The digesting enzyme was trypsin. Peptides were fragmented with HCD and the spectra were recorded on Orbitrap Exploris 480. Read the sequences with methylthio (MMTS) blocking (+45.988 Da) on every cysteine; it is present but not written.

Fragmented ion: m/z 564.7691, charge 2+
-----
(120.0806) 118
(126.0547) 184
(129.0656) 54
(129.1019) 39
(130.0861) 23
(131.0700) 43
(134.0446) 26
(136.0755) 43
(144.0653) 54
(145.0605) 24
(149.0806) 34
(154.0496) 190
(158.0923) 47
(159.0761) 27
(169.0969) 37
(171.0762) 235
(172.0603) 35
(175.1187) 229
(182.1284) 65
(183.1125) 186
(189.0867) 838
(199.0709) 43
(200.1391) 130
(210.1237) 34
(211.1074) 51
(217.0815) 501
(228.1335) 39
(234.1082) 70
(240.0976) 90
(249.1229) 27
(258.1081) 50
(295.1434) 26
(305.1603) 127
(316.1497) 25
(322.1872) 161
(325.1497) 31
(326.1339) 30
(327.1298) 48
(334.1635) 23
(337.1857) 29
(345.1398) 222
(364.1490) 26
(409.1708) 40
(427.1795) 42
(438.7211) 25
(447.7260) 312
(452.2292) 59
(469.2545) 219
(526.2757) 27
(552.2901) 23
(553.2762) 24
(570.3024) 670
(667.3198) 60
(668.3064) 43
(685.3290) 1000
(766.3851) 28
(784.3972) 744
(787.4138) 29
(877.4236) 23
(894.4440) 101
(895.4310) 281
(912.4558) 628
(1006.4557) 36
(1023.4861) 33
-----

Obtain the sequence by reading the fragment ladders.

With a charge of 2+, the precursor at m/z 564.7691 amounts to 1127.524 Da as a neutral molecule.

Here is the y series, read from the C-terminus and starting from water plus a proton (19.018):
y1 175.1187: +156.1009 = R
y2 322.1872: +147.0685 = F
y3 469.2545: +147.0673 = F
y4 570.3024: +101.0479 = T
y5 685.3290: +115.0266 = D
y6 784.3972: +99.0682 = V
y7 912.4558: +128.0586 = Q
What remains between the final y ion and the whole peptide (MH+)? 216.08 = a gap consistent with D + T, or E + S

The b series is read from the N-terminus and starts from a proton (1.007):
b2 217.0815: +216.0742 = a gap consistent with D + T, or E + S
b3 345.1398: +128.0583 = Q

Together the steps give <216.0742>QVDTFFR, with each open stretch written as its mass.

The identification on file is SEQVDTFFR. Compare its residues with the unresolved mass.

216.0742 Da is SE, whose residues add up to 216.075.
The peptide's calculated mass is 1127.525 Da.

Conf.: 99%
Ions assigned:
120.0806	Imm-F
158.0923	y1-NH3
175.1187	y1
189.0867	a2
199.0709	b2-H2O
200.1391	internal QV-CO
217.0815	b2
228.1335	internal QV
240.0976	internal EQ-H2O
249.1229	internal TF
258.1081	internal EQ
295.1434	internal FF
305.1603	y2-NH3
316.1497	internal VDT
322.1872	y2
327.1298	b3-H2O
334.1635	y5-H2O++
345.1398	b3
364.1490	internal DTF
427.1795	b4-NH3
447.7260	y7-H2O++
452.2292	y3-NH3
469.2545	y3
552.2901	y4-H2O
553.2762	y4-NH3
570.3024	y4
667.3198	y5-H2O
668.3064	y5-NH3
685.3290	y5
766.3851	y6-H2O
784.3972	y6
894.4440	y7-H2O
895.4310	y7-NH3
912.4558	y7
1023.4861	y8-H2O